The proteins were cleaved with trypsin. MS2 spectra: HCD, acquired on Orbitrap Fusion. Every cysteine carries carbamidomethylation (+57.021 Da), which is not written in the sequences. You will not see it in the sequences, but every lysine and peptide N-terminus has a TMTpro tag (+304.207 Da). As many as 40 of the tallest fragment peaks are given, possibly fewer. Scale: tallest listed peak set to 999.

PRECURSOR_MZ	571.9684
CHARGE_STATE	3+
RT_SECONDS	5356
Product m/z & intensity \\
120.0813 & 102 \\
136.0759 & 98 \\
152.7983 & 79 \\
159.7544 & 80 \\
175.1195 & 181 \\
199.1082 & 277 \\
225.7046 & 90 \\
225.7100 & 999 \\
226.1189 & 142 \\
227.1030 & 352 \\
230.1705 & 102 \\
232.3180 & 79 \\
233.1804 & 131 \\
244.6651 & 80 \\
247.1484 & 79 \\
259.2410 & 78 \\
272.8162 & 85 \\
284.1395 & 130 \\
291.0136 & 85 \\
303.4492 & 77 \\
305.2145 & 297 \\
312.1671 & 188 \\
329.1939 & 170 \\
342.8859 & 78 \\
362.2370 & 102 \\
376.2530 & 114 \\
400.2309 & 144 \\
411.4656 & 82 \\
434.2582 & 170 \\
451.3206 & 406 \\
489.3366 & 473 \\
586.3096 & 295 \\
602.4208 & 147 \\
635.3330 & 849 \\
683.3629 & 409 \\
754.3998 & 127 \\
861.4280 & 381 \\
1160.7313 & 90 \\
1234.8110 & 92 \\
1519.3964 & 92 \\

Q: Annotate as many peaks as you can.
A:
175.1195,y1
329.1939,y3
400.2309,y4
586.3096,y5
683.3629,y6
754.3998,y7
362.2370,b1
635.3330,b4
861.4280,b6
312.1671,y3-NH3
226.1189,APG internal
305.2145,intact tag

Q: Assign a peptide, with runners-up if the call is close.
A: GASDPEVAPWAPGR (prob. 0.99)

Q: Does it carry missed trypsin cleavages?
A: Zero.

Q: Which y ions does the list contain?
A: y1, y3, y4, y5, y6 and y7.

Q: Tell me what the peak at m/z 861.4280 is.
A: It is b6 at m/z 861.4280: the first 6 residues (GASDPE), charge 1+.

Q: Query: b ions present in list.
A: b1, b4 and b6.